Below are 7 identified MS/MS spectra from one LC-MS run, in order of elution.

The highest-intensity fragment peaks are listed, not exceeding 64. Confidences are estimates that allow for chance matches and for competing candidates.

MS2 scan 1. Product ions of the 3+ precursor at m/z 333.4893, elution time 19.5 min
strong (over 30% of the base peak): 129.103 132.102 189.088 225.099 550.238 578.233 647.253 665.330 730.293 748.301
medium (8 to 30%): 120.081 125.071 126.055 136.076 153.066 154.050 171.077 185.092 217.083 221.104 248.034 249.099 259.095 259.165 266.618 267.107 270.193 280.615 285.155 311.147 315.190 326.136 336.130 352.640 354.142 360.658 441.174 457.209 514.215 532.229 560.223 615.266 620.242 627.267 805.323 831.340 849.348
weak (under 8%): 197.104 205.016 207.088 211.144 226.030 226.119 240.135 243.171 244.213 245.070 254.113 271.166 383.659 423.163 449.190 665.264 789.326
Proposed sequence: SEHSHSTTL
How sure: 99%
Close rivals: none found
From protein: Integrin beta-4 (ITGB4, P16144); Position in protein: 1498-1506
Annotated peaks: a(5)+ = 550.238; b(5)+ = 578.233; b(7)-H2O+ = 748.301; a(2)+ = 189.088; y(1)+ = 132.102; b(6)-H2O+ = 647.253; b(5)-H2O+ = 560.223; b(2)+ = 217.083; b(3)+ = 354.142; b(4)+ = 441.174; b(8)-H2O+ = 849.348; b(3)-H2O+ = 336.130; b(5)-H2O++ = 280.615; b(6)+ = 665.264; b(4)-H2O+ = 423.163; b(7)++ = 383.659; HSHS internal = 449.190

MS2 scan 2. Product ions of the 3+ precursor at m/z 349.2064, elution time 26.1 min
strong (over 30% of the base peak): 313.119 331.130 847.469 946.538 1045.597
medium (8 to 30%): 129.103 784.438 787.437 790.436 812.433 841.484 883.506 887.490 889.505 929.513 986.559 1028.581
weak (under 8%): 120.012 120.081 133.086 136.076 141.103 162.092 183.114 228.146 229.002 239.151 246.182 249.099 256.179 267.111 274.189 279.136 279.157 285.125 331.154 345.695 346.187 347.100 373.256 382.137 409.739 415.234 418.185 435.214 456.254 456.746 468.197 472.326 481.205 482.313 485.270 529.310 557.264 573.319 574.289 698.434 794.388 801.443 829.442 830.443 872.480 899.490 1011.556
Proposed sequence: RACSRVRVV
How sure: 90%
Close rivals: none found
From protein: Exosome complex component RRP40 (EXOSC3, Q9NQT5); Position in protein: 58-66
Annotated peaks: b(7)-NH3+ = 812.433; y(8)+ = 889.505; b(5)+ = 574.289; y(4)+ = 472.326; y(3)+ = 373.256; y(8)-NH3+ = 872.480; b(3)+ = 331.154; y(7)-NH3+ = 801.443; b(4)+ = 418.185; b(5)-NH3+ = 557.264; b(2)+ = 228.146; b(8)-NH3++ = 456.254; y(6)-NH3+ = 698.434; y(7)++ = 409.739; b(7)++ = 415.234; b(5)-NH3++ = 279.136

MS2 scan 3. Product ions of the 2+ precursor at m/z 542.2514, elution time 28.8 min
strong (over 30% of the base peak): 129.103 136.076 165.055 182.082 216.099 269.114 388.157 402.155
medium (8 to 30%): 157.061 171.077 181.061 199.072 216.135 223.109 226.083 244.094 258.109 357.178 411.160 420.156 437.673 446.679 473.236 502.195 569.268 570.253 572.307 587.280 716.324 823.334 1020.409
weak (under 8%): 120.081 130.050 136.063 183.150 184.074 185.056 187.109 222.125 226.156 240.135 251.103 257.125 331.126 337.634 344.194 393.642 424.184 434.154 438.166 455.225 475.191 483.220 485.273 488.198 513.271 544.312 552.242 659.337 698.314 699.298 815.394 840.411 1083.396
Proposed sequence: NESKQEVSY
How sure: 99%
Close rivals: none found
From protein: Intermembrane lipid transfer protein VPS13C (VPS13C, Q709C8); Position in protein: 3101-3109
Annotated peaks: y(1)+ = 182.082; Imm-Y = 136.076; y(2)+ = 269.114; a(2)+ = 216.099; b(6)+ = 716.324; b(2)+ = 244.094; b(5)+ = 587.280; b(2)-H2O+ = 226.083; ESKQ internal = 473.236; QEV internal = 357.178; b(5)-H2O+ = 569.268; b(5)-NH3+ = 570.253; SKQ internal = 344.194; b(6)-NH3+ = 699.298; y(2)-H2O+ = 251.103; KQEV internal = 485.273; b(3)+ = 331.126; b(7)+ = 815.394; b(6)-H2O+ = 698.314; y(7)+ = 840.411

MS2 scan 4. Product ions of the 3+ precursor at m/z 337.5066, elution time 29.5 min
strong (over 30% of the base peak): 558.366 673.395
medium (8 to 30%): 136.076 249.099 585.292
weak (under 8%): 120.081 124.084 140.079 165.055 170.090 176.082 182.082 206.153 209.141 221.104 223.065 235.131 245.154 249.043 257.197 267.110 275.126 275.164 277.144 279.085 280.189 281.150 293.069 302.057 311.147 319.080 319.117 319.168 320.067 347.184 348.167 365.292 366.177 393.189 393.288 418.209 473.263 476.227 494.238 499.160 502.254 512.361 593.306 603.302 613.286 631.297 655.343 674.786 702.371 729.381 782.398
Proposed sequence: VEHVQHVY
How sure: 90%
Close rivals: none found
From protein: E3 ubiquitin-protein ligase MYLIP (MYLIP, Q8WY64); Position in protein: 425-432
Annotated peaks: Imm-Y = 136.076; b(3)+ = 366.177; y(1)+ = 182.082; b(3)-H2O+ = 348.167; y(3)+ = 418.209; y(6)+ = 782.398; y(2)+ = 281.150; b(5)+ = 593.306

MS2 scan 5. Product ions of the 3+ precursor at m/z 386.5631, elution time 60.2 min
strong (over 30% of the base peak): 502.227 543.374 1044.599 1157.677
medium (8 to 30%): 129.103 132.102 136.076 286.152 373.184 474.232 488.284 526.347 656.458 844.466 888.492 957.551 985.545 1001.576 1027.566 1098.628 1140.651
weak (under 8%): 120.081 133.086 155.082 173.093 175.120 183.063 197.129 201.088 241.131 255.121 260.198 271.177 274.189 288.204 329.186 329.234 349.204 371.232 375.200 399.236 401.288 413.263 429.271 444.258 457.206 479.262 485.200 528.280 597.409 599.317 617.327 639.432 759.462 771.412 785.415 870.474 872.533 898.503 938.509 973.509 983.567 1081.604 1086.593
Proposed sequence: RESEIRVRL
How sure: 99%
Close rivals: none found
From protein: Collagen alpha-1(XVII) chain (COL17A1, Q9UMD9); Position in protein: 138-146
Annotated peaks: parent+ = 1157.677; y(4)+ = 543.374; b(4)+ = 502.227; a(4)+ = 474.232; y(5)+ = 656.458; y(4)-NH3+ = 526.347; b(2)+ = 286.152; y(8)+ = 1001.576; b(3)+ = 373.184; y(1)+ = 132.102; y(2)+ = 288.204; b(7)+ = 870.474; b(6)+ = 771.412; EIR internal = 399.236; y(7)+ = 872.533; b(4)-NH3+ = 485.200; y(8)-H2O+ = 983.567; y(5)-NH3+ = 639.432; y(2)-NH3+ = 271.177

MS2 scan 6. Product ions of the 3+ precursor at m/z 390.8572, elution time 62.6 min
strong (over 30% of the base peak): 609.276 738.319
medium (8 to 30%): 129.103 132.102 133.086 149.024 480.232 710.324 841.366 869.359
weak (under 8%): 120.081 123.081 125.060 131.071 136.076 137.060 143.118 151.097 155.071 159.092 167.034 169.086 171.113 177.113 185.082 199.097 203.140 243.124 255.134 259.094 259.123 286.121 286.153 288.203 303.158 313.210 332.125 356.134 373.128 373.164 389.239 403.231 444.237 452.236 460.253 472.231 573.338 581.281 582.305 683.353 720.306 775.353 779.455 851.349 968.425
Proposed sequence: REGHEEMVAL
How sure: 99%
Close rivals: none found
Annotated peaks: b(6)+ = 738.319; b(5)+ = 609.276; b(7)+ = 869.359; b(4)+ = 480.232; a(6)+ = 710.324; y(1)+ = 132.102; a(7)+ = 841.366; a(5)+ = 581.281; a(4)+ = 452.236; b(6)-H2O+ = 720.306; y(2)+ = 203.140; b(2)+ = 286.153; b(7)-H2O+ = 851.349; VA internal = 171.113; VA-CO internal = 143.118; EE internal = 259.094; b(8)+ = 968.425

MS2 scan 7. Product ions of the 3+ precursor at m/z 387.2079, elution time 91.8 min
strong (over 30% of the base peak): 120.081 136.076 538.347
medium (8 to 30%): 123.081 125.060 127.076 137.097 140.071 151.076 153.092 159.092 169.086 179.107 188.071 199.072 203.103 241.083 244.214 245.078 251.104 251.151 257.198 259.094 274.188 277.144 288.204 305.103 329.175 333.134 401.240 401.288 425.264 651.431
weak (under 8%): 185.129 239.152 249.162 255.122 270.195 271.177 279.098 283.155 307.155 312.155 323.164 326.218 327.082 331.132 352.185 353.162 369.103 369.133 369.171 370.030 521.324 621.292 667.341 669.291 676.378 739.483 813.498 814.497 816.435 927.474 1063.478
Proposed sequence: TEDYIHIRI
How sure: 99%
Close rivals: none found
Annotated peaks: y(4)+ = 538.347; Imm-Y = 136.076; y(5)+ = 651.431; y(3)+ = 401.288; y(2)+ = 288.204; a(2)+ = 203.103; y(4)-NH3+ = 521.324; y(2)-NH3+ = 271.177; y(6)+ = 814.497; y(2)-H2O+ = 270.195; y(5)++ = 326.218

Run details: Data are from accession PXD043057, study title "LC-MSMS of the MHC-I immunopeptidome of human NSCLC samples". Organism(s): Homo sapiens. Conditions of this sample: material: lung tumor tissue; clinical group: non-small cell lung carcinoma; extract: MHC class I immunoprecipitation (W6/32), eluted peptides. Measurement was carried out with no protease digestion. The mass spectrometer used for acquisition was orbitrap.